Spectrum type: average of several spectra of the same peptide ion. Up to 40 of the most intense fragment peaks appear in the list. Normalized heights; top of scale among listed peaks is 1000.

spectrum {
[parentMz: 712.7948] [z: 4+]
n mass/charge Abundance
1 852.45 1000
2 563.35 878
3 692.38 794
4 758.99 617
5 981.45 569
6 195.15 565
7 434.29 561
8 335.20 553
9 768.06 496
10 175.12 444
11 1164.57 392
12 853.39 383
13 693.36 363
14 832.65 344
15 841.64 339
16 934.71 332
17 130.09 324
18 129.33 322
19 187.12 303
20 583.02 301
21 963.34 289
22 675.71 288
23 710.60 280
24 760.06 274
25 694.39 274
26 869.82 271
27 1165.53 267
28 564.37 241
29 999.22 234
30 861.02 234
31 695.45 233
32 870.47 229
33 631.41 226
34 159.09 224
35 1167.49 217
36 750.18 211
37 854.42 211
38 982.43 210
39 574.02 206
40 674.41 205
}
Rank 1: GHTETGSIDHEPWSFGEEC[Carbamidomethyl]EEVC[Carbamidomethyl]R, probability 99%
Modifications: carbamidomethylation on C19 and carbamidomethylation on C23
Monoisotopic mass: 2847.1501 Da
What each peak is: imm. W = 159.09, y1 = 175.12, b2 = 195.15, y2 = 335.20, y3 = 434.29, y4 = 563.35, y4 M+1 = 564.37, b11++ = 583.02, b12++ = 631.41, y5-H2O = 674.41, y5 = 692.38, y5 M+1 = 693.36, b14-H2O++ = 758.99, b14++ = 768.06, b15++ = 841.64, y6 = 852.45, y6 M+1 = 853.39, b16-H2O++ = 861.02, b16++ = 869.82, b17++ = 934.71, y7-H2O = 963.34, y7 = 981.45, y7 M+1 = 982.43, b18++ = 999.22, b11 = 1164.57, b11 M+1 = 1165.53, y9 = 1167.49

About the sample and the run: The sample material stems from Zea mays. Dissociation method: HCD. MS2 resolution: low (0.5 m/z tolerance).